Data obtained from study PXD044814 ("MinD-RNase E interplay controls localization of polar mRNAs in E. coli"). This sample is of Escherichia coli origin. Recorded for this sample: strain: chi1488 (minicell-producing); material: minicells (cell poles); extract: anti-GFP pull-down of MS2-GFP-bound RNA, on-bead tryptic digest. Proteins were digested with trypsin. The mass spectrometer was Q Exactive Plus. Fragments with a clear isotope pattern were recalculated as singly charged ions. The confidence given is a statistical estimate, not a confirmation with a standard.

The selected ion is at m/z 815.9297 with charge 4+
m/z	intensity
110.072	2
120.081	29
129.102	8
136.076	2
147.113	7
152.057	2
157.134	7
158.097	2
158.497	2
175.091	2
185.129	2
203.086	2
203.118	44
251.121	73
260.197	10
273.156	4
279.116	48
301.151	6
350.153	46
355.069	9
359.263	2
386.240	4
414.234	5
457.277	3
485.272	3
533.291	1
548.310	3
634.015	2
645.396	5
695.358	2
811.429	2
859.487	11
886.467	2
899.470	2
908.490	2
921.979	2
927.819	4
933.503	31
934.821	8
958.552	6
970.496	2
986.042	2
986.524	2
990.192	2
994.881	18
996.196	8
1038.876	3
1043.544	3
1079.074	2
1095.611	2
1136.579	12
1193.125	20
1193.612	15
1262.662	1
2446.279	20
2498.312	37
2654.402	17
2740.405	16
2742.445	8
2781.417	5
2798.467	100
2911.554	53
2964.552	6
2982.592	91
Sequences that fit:
1. FMALGSGVIIDADKGYVVTNNHVVDNATVIK | 99%
Chemical formula: C145H234N38O45S
Error: -0.4 ppm
Share of listed intensity explained: 80%
Bonds covered: 18 of 30
Species: Escherichia coli
Stretches of unproven order: F1-M2, G5-S6, G7-V8, G15-N21, V24-D25, N26-T28
Matched peaks:
ion	m/z
y27	2798.467
y29	2982.592
a2	251.121
y28	2911.554
b2	279.116
b3	350.153
y23	2498.312
y27^3	933.503
imm(F)	120.081
y22^2	1193.125
y29^3	994.881
y25	2654.402
y21^2	1136.579
y8	859.487
y2	260.197
y1-18	129.102
y1	147.113
AL-28 internal	157.134
y9	958.552
y29-18	2964.552
DKG internal	301.151
VVTN internal	414.234
y27-17	2781.417
y6	645.396
y19^2	1043.544
y10^2	548.310
b30^3	1038.876
y17^2	921.979
AL internal	185.129
y10	1095.611
y20^2	1079.074
prec-18^4	811.429
MA-28 internal	175.091
MA internal	203.086
y18^2	986.042
imm(Y)	136.076
imm(H)	110.072
y3	359.263